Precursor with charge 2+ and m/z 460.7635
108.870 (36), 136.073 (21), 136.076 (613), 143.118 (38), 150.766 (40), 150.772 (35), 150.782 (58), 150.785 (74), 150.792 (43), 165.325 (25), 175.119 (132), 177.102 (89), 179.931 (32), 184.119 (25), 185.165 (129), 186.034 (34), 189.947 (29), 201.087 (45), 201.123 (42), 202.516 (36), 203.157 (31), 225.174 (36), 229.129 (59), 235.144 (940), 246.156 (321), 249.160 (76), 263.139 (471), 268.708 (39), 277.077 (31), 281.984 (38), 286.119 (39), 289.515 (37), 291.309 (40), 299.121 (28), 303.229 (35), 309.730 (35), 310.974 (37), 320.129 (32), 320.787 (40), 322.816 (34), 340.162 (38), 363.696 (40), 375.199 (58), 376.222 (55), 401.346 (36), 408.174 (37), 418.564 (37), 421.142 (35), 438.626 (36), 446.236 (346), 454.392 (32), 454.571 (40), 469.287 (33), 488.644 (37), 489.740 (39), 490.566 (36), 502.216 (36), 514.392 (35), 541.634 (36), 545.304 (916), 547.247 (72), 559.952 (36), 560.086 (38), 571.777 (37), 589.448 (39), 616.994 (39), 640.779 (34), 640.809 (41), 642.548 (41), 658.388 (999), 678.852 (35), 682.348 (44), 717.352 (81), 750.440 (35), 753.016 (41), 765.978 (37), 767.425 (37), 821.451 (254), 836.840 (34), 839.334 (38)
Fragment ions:
mz,ion
175.119,y1 +R
246.156,y2 +A
375.199,y3 +E
446.236,y4 +A
545.304,y5 +V
658.388,y6 +I
821.451,y7 +Y
263.139,b2 +VY
376.222,b3 +I
229.129,y2-NH3
235.144,a2
201.087,internal AE
136.076,Imm-Y
Hits:
1. VYIVAEAR [99%]
Modifications: none
Elemental formula: C42H69N11O12
Theoretical neutral mass: 919.5127 Da
Precursor error: -0.3 ppm
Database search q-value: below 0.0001
Protein match: isoleucine--tRNA ligase (CHLRE_16g651750v5, A8J9F3)
Location: 259-266
Precursor neutral mass: 919.512 Da
Order not fixed by the main ion series: none

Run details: Source organism: Chlamydomonas reinhardtii. Recorded for this sample: material: soluble secretome of mating gametes; extract: SDS-PAGE gel slice, tryptic digest. Digestion of the proteins employed trypsin. The experiment used Orbitrap Fusion as its mass spectrometer.